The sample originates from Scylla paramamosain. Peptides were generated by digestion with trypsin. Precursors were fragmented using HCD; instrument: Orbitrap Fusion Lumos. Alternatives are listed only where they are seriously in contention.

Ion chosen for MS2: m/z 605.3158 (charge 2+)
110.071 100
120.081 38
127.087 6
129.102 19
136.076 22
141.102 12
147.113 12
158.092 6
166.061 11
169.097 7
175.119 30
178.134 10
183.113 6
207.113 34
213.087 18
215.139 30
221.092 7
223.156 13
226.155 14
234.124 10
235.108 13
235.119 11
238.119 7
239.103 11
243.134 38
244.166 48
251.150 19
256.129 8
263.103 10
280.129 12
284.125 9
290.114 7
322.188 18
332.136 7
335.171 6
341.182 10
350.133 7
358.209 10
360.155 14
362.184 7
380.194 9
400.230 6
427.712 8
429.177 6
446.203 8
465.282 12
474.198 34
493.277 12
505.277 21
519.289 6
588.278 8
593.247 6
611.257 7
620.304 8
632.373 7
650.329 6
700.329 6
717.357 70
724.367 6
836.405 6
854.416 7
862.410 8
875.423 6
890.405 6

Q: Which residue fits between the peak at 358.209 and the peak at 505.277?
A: With a residue mass of 147.068, phenylalanine (F) matches the gap of 147.068.

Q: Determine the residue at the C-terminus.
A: The residue is lysine (K).

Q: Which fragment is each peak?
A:
y1	147.113
y2	244.166
y3	358.209
y4	505.277
y5	620.304
y6	717.357
y7	854.416
y7++	427.712
b2	243.134
b4	493.277
y1-H2O	129.102
y2-H2O	226.155
y3-NH3	341.182
y6-NH3	700.329
y7-H2O	836.405
a2	215.139
a4	465.282
int. PD	213.087
int. IH-CO	223.156
int. DF-CO	235.108
int. HP	235.119
int. IH	251.150
int. DF	263.103
int. PDF	360.155
int. EIH-H2O	362.184
int. EIH	380.194
int. PDFN	474.198
imm(H)	110.071
imm(F)	120.081

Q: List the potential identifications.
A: {"IEIHPDFNPK": "99%"}